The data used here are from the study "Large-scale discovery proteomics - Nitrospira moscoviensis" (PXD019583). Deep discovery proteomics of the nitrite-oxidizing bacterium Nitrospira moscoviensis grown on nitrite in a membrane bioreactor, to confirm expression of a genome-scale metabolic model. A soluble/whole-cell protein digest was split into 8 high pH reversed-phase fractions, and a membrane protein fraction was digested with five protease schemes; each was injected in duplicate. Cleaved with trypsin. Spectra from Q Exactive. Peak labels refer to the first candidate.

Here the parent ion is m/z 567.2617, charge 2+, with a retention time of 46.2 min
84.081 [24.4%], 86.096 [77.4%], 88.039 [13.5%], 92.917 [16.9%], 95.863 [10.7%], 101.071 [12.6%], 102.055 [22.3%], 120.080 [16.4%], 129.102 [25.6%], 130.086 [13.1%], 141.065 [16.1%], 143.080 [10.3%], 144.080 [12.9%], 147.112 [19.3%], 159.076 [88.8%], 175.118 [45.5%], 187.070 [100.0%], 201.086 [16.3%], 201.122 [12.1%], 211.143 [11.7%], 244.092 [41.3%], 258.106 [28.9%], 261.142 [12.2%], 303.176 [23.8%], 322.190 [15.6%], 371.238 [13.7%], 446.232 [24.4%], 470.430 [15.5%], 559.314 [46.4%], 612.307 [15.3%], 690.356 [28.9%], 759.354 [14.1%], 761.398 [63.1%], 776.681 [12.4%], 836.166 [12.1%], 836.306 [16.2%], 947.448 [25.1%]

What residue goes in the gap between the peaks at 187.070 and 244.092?
A gap of 57.022 fits glycine (G), residue mass 57.021.

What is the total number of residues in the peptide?
A total of 11 residues.

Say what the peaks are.
y1 = 175.12, y4 = 446.23, y5 = 559.31, y6 = 690.36, y7 = 761.40, y9 = 947.45, b2 = 187.07, b3 = 244.09, a1 = 88.04, a2 = 159.08, int AA = 143.08, int EA = 201.09, int AGE = 258.11, Imm-L/I = 86.10, Imm-E = 102.06

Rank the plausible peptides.
DAGEAMLEAAR
Est. probability: 0.99

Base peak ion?
m/z 187.070 represents b2, namely the first 2 residues (DA), charge 1+.

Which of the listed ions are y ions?
y1, y4, y5, y6, y7 and y9.

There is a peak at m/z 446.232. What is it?
It is y4 at m/z 446.232: the last 4 residues (EAAR), charge 1+.